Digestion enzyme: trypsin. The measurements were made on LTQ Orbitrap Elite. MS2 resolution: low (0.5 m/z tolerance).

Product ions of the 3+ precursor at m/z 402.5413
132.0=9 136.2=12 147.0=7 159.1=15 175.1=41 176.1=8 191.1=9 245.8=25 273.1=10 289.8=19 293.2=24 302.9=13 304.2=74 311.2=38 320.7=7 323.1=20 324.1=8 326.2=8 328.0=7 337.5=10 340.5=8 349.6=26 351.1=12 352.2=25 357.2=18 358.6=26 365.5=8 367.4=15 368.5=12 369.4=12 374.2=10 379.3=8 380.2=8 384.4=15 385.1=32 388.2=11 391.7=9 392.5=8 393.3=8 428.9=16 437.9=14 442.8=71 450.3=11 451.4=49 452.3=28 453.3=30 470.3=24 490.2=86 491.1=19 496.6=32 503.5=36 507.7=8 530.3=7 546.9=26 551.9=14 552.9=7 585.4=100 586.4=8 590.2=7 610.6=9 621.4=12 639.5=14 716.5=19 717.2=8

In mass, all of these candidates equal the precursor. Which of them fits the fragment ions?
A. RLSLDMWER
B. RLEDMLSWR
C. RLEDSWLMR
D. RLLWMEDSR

A. Tally of matched b and y ions: 14 for A, 3 for B, 3 for C and 3 for D.

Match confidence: 99%
Peak assignments:
m/z 159.1: imm(W)
m/z 175.1: y(1)+
m/z 245.8: y(3)++
m/z 293.2: b(5)++
m/z 304.2: y(2)+
m/z 311.2: y(4)++
m/z 357.2: b(3)+
m/z 358.6: b(6)++
m/z 442.8: b(7)-H2O++
m/z 470.3: b(4)+
m/z 490.2: y(3)+
m/z 491.1: y(3)+ iso1
m/z 585.4: b(5)+
m/z 586.4: b(5)+ iso1
m/z 621.4: y(4)+